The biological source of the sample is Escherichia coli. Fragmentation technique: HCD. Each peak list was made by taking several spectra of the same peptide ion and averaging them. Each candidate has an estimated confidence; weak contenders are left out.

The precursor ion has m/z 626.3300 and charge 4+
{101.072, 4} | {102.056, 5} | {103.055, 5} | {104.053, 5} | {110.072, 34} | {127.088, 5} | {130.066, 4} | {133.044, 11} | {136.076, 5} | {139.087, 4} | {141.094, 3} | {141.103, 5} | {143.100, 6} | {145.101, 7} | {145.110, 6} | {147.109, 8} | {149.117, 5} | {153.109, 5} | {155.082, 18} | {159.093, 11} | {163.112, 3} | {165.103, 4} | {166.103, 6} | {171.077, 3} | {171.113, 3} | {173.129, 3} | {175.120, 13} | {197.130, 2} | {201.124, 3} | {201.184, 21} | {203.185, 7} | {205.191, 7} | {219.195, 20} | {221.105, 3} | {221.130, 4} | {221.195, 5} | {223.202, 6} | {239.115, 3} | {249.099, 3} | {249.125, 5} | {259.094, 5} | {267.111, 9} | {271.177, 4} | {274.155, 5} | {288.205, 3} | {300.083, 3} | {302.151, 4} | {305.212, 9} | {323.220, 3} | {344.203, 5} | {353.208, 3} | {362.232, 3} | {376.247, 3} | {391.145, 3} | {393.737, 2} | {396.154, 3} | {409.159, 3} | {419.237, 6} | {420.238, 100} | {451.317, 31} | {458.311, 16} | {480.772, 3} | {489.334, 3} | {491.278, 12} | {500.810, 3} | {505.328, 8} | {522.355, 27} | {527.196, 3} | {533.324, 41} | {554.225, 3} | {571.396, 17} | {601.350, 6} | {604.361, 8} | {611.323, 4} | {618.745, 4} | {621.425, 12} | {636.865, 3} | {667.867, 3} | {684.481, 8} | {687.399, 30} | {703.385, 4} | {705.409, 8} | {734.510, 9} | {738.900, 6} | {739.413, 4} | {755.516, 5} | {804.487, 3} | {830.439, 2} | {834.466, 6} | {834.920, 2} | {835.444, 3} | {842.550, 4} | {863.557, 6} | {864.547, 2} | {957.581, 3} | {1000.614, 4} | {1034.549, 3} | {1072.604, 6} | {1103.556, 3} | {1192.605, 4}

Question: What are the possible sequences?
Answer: (itraq8)-DIPGFC(cam)TFMEHELVAK(itraq8)
Conf.: 99%

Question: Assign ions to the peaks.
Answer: E immonium 102.056, M immonium 104.053, H immonium 110.072, internal-PG-CO 127.088, C(cam) immonium 133.044, internal-PG 155.082, internal-VA 171.113, internal-TF-CO 221.130, internal-EH-CO 239.115, internal-EH-H2O 249.099, internal-TF 249.125, internal-EH 267.111, internal-PGF 302.151, cleaved tag 305.212, internal-FC(cam)T-H2O 391.145, internal-EHE 396.154, internal-FC(cam)T 409.159, b1 420.238, y1 451.317, y6^2 500.810, a2 505.328, y2 522.355, internal-MEHE 527.196, b2 533.324, y3 621.425, b4 687.399, y4 734.510, b5 834.466, y11^2 834.920, y5 863.557, y5 M+1 864.547, y6 1000.614

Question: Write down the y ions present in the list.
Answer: y1, y2, y3, y4, y5, y6 and y11.